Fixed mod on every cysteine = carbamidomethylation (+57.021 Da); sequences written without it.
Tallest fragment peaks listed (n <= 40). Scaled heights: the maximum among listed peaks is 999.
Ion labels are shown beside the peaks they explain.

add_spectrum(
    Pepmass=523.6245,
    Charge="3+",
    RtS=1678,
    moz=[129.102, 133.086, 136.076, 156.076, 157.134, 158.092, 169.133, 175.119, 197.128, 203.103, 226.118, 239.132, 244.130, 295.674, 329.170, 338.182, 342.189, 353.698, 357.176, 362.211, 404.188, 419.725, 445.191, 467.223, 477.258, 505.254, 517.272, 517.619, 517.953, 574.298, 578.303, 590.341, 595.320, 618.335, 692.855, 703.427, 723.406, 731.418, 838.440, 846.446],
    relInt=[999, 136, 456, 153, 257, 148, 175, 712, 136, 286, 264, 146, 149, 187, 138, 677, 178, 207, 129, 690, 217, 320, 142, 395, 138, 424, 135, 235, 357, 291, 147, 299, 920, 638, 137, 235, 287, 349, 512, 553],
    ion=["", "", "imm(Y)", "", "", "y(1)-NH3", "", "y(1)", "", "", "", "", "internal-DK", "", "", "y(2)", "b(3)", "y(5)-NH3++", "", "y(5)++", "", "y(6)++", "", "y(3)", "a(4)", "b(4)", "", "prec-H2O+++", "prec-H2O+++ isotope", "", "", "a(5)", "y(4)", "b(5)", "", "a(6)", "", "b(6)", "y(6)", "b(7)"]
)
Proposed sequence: GRQYLLDKKEYR
Estimated probability: 99%
Other possibilities: none
Error: +2.9 ppm; Explained intensity: 66%; Bonds covered: 9 of 11; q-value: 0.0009; Protein match: Gamma-crystallin S (CRYGS, P22914); Residues: 147-158; Species: Homo sapiens; Order not shown by the fragments: G1-Q3

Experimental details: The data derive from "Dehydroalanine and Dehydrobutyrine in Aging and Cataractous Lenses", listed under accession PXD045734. organism=Homo sapiens. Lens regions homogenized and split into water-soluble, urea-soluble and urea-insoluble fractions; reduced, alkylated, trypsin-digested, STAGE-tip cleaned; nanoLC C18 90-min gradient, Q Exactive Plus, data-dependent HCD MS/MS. The peptides come from proteins digested with trypsin. Fragmentation = HCD.